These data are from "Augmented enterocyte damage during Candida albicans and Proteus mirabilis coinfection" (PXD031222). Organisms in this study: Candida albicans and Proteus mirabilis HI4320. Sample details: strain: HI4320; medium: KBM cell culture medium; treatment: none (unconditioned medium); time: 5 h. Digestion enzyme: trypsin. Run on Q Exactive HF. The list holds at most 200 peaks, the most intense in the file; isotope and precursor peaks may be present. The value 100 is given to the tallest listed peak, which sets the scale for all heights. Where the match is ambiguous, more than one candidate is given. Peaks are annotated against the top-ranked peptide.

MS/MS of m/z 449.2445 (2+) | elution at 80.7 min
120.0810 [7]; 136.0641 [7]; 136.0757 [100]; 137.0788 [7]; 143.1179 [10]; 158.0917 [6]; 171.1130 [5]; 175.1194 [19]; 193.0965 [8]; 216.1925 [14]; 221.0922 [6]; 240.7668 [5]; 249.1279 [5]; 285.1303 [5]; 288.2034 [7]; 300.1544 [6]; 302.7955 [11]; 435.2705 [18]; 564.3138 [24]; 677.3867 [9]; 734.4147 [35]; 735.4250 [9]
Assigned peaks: 175.12 = y1 | 288.20 = y2 | 435.27 = y3 | 564.31 = y4 | 734.41 = y6 | 221.09 = b2 | 158.09 = y1-NH3 | 193.10 = a2 | 143.12 = internal GI-CO | 171.11 = internal GI | 300.15 = internal GIE | 120.08 = immonium F | 136.08 = immonium Y | 137.08 = immonium Y isotope
First choice: YGIEFLR
Match probability: 0.99
PTMs: none; Mass error: -1.3 ppm; Share of listed intensity explained: 80%; Organism: Proteus mirabilis; Observed mass: 896.474 Da; Termini: one end was not made by the enzyme; Residues whose order the peaks leave open: none